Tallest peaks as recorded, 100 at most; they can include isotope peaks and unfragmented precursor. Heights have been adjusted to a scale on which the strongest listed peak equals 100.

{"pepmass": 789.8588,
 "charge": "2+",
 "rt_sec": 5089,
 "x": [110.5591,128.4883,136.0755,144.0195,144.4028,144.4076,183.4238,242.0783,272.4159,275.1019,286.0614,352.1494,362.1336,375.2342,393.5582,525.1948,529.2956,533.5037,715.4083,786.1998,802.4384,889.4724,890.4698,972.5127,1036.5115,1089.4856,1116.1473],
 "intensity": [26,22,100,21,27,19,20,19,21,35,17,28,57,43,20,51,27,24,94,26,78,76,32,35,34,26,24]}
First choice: (ac)-SYSYM(ox)SSGPSVISR
Conf.: probable
Molecular formula: C67H103N17O25S
Precursor error: -0.1 ppm
Intensity explained: 66%
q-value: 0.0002
Protein match: Keratin 15 (krt94, A0A671TYG4)
Observed mass: 1577.703 Da
Residues whose order the peaks leave open: S1-Y4, G8-V11, I12-R14
Peak assignments:
y3 375.2342
y7 715.4083
y8 802.4384
y9 889.4724
y10 1036.5115
y10-CH4SO 972.5127
b2-H2O 275.1019
b3-H2O 362.1336
b4-H2O 525.1948
a3 352.1494
immonium Y 136.0755
y9 13C 890.4698

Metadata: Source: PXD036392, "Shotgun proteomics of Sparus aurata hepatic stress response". This sample is of Sparus aurata origin. The protease here was trypsin. Acquired on Q Exactive.